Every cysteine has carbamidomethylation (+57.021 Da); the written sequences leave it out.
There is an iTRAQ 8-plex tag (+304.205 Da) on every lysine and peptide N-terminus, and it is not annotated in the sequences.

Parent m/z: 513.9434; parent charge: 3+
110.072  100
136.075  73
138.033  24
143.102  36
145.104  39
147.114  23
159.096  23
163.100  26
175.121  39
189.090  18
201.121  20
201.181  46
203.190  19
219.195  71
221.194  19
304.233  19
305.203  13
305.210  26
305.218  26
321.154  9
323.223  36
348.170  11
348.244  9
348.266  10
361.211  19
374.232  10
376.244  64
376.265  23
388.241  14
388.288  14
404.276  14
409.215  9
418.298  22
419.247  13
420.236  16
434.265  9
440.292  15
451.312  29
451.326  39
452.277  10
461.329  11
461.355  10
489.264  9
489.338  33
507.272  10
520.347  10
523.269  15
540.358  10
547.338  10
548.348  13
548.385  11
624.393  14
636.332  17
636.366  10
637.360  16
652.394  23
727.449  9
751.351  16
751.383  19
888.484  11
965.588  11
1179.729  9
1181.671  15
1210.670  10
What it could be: {"ALYHDLNAYR": 0.98}
Modifications: only the fixed ones
Monoisotopic mass: 1538.8148 Da
Precursor mass error: -4.2 ppm
Bonds covered: 7 of 9
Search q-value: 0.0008
Order not shown by the fragments: D5-L6, A8-Y9
Assigned peaks:
y1	175.121
y3	409.215
y4	523.269
y6	751.383
b1	376.244
b2	489.338
b3	652.394
y2-NH3	321.154
a3	624.393
imm H	110.072
imm Y	136.075

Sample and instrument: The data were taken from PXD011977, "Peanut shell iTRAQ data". Sample organism: Arachis hypogaea. Sample conditions: run type: fraction series; material: shell; extract: high-pH reversed-phase peptide fraction; itraq channels: mixed treatment conditions. Protein cleavage by trypsin. Analysis was carried out on TripleTOF 5600.